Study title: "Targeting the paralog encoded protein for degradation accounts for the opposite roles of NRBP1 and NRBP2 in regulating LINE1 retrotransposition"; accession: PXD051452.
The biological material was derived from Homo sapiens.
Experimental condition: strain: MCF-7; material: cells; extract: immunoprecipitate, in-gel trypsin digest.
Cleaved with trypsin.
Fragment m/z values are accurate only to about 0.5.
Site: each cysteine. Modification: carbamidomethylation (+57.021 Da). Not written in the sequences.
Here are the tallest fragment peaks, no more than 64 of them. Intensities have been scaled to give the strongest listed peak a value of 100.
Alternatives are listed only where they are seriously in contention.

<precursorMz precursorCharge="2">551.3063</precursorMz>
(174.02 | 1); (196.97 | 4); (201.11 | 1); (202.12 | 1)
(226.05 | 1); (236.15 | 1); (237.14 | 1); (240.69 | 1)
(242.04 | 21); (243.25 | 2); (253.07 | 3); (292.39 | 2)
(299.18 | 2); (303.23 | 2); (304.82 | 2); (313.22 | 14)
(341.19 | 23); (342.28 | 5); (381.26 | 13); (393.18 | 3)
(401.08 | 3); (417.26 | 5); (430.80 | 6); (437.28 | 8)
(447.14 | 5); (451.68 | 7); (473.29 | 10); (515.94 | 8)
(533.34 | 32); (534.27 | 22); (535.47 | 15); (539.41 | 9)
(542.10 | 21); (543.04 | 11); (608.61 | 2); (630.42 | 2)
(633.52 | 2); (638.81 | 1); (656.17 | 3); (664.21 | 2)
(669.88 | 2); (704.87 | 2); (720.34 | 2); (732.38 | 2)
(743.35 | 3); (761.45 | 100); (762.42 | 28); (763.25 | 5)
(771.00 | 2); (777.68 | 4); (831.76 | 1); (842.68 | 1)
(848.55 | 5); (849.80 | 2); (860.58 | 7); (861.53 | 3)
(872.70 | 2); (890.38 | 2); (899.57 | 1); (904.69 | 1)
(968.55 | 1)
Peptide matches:
1. AAVVPLGTW[Dioxidation]R: fairly confident, 85%
Modifications: dioxidation on W9
Mass error: +0.2 ppm
From protein: 3-beta-hydroxysteroid-Delta(8),Delta(7)-isomerase (EBP, Q15125)
Taxon: Homo sapiens
Precursor neutral mass: 1100.598 Da
Assignments: y6 761.45 | b6-18 or y4-18 533.34 | y6 M+1 762.42 | b4 341.19 | b3 242.04 | p-18^2+ 542.10 | a4 313.22 | y6^2+ 381.26 | y9^2+ 515.94 | y7 860.58 | y7^2+ 430.80 | y2 393.18 | y7 M+1 861.53 | y6-18 743.35 | y5 664.21